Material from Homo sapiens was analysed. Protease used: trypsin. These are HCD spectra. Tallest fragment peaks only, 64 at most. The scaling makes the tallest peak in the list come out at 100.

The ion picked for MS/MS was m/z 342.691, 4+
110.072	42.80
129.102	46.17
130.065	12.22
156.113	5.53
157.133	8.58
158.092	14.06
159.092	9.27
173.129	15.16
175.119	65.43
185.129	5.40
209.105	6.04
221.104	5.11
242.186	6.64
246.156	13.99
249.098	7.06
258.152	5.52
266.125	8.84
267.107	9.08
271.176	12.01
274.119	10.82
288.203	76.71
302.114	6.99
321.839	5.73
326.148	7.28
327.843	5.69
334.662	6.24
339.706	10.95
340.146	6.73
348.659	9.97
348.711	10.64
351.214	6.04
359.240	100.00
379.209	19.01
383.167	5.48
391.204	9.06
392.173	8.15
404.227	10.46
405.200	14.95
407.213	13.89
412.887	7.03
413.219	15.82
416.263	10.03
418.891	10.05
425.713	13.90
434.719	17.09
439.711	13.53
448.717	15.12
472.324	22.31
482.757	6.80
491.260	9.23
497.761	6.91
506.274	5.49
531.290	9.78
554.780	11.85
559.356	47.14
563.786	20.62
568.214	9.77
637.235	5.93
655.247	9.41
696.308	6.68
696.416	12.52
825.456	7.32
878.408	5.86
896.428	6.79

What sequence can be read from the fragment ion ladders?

The precursor appears at m/z 342.691 with charge 4+; its neutral mass is 1366.735 Da.

With water plus a proton (19.018) as the starting point, the y ladder from the C-terminus reads:
y1 175.119: +156.101 = R
y2 288.203: +113.084 = L/I
y3 359.240: +71.037 = A
y4 472.324: +113.084 = L/I
y5 559.356: +87.032 = S
y6 696.416: +137.060 = H
y7 825.456: +129.040 = E
Last y ion to MH+: 542.29 = an unresolved gap

The b series goes from the N-terminus, and its starting value is a proton (1.007):
b2 242.186: +241.179 = a gap (could be K + L/I, in either order)
b? 896.428: +654.242 = an unresolved gap

Joining the ladders at b 242.186 and y 825.456: 301.11 = a gap (could be D + W, in either order)

Partial sequence: <241.179><301.11>EHSLALR. Each L may be isoleucine.

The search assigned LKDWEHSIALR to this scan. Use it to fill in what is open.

LK weighs 241.179, for the gap of 241.179.
DW weighs 301.106, for the gap of 301.11.
The whole peptide comes to 1366.736 Da, against 1366.735 measured.

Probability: 99%
Annotation: 110.07: immonium H; 157.13: internal-IA-CO; 158.09: y1-NH3; 159.09: immonium W; 175.12: y1; 185.13: internal-IA; 242.19: b2; 249.10: internal-EH-H2O; 267.11: internal-EH; 271.18: y2-NH3; 274.12: internal-DW-CO; 288.20: y2; 302.11: internal-DW; 339.71: y6-H2O 2+; 348.71: y6 2+; 359.24: y3; 404.23: y7-H2O 2+; 405.20: b6 2+; 418.89: y10 3+; 439.71: b7-H2O 2+; 448.72: b7 2+; 472.32: y4; 497.76: y8-NH3 2+; 506.27: y8 2+; 554.78: y9-H2O 2+; 559.36: y5; 563.79: y9 2+; 568.21: internal-DWEH; 696.42: y6; 825.46: y7; 878.41: b7-H2O; 896.43: b7
Probably co-isolated: HAGLLDGLAR, 3+, precursor 341.53. Ions: 209.11: b2; 246.16: y2; 266.13: b3; 379.21: b4; 416.26: y4; 531.29: y5